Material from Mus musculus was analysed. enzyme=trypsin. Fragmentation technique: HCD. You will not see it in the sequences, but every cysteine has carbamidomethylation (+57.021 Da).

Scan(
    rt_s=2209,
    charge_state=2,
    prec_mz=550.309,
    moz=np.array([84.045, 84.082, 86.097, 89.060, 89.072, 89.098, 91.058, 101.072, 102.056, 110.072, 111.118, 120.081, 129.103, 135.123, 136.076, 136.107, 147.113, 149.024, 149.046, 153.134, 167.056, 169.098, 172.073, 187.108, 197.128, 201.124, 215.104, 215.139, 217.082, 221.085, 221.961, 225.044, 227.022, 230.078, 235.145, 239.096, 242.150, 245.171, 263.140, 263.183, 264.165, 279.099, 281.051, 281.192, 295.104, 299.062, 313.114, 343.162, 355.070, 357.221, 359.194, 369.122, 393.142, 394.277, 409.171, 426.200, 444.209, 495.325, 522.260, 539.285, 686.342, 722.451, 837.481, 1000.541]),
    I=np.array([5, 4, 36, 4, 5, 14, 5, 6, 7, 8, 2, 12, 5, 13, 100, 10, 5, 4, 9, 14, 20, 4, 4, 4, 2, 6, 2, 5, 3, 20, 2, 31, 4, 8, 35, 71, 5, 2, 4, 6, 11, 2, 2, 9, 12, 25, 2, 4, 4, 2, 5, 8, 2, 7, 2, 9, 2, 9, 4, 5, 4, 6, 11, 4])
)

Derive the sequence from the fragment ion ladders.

The precursor ion (m/z 550.309, charge 2+) has a neutral mass of 1098.603 Da.

Stepping through the y ions from the C-terminus, beginning from water plus a proton (19.018):
y1 153.134: +134.116 = K(+6.02)
y2 281.192: +128.058 = Q
y3 394.277: +113.085 = L/I
y4 495.325: +101.048 = T
y6 722.451: +227.126 = possibly A + R, or L/I + N, or Q + V
y7 837.481: +115.030 = D
y8 1000.541: +163.060 = Y
What remains between the final y ion and the whole peptide (MH+)? 99.07 = V

Reading, N- to C-terminus: VYD[227.126]TLQK[+6.0201] (unresolved stretches are given as masses). Read L as L or I.

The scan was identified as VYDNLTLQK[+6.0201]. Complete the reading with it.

The gap of 227.126 is NL, calculated 227.127.
Peptide mass: 1098.602 Da (calculated).

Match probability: 0.99
Fragment annotation:
84.045: immonium Q-17
86.097: immonium L/I
101.072: immonium Q
135.123: y1-18
136.076: immonium Y
136.107: y1-17
153.134: y1
235.145: a2
263.140: b2
263.183: y2-18
264.165: y2-17
281.192: y2
343.162: internal-DNL
393.142: internal-YDN
394.277: y3
444.209: internal-DNLT
495.325: y4
722.451: y6
837.481: y7
1000.541: y8